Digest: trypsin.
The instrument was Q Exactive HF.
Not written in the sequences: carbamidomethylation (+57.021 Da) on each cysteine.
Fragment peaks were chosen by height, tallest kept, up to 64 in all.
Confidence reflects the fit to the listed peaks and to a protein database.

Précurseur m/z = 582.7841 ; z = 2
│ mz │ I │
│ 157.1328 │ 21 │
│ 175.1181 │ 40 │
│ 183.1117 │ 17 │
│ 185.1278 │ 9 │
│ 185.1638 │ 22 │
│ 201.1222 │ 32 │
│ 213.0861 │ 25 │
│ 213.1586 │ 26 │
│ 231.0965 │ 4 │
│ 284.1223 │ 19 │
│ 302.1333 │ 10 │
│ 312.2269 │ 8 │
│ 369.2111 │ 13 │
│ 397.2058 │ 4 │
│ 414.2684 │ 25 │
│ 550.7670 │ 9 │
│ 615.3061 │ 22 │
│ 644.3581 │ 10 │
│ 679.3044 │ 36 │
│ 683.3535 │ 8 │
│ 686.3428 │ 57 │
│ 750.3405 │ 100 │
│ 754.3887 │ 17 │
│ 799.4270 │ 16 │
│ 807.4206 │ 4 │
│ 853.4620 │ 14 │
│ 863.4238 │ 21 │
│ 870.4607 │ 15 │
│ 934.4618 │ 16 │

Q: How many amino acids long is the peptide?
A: 10 residues in total.

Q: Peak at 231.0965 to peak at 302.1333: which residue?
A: A difference of 71.0368 is observed; it matches alanine (A), residue mass 71.0371.

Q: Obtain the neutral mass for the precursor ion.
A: Taking the proton mass 1.00728 off the m/z and then multiplying by 2 gives 1163.554 Da.

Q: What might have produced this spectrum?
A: ETALAEM(+15.99)VQ(+0.98)R
Assignment confidence: 95%

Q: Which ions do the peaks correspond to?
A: y1+ (175.1181) | y5+ (679.3044) | y6+ (750.3405) | y7+ (863.4238) | y8+ (934.4618) | b2+ (231.0965) | b3+ (302.1333) | y5-CH4SO+ (615.3061) | y6-CH4SO+ (686.3428) | y7-CH4SO+ (799.4270) | y8-CH4SO+ (870.4607) | b2-H2O+ (213.0861) | b3-H2O+ (284.1223) | b4-H2O+ (397.2058) | int(AL-CO) (157.1328) | int(AL) (185.1278)

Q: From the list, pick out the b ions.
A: b2 and b3.

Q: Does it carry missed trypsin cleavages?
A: No missed cleavages.

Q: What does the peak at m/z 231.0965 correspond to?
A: m/z 231.0965 is identified as b2+, representing the first 2 residues (ET), charge 1+.

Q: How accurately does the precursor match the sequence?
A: Error in ppm: +3.8 (calculated m/z 582.7819).